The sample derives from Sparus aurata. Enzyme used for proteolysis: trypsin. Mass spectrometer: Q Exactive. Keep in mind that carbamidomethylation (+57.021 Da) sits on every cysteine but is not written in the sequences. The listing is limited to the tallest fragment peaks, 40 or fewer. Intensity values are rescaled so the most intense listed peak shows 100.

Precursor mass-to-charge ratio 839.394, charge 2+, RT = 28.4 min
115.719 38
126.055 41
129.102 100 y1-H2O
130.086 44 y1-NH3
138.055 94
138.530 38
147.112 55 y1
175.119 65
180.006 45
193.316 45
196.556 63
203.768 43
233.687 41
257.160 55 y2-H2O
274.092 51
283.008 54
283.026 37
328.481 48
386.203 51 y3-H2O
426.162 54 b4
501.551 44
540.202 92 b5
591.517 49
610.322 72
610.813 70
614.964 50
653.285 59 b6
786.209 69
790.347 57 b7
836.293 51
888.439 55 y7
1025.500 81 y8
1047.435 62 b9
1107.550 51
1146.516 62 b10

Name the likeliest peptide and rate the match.
[Gln->pyro-Glu]-QAQDNLHEQVQEQK
Conf.: 99%
Other contenders: n/a

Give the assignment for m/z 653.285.
mz=653.285; ion=b6; description=the first 6 residues (QAQDNL), charge 1+

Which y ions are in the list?
y1, y7 and y8.

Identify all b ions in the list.
b4, b5, b6, b7, b9 and b10.

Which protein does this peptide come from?
Early endosome antigen 1 (EEA1, A0A671X967), residues 582 to 595.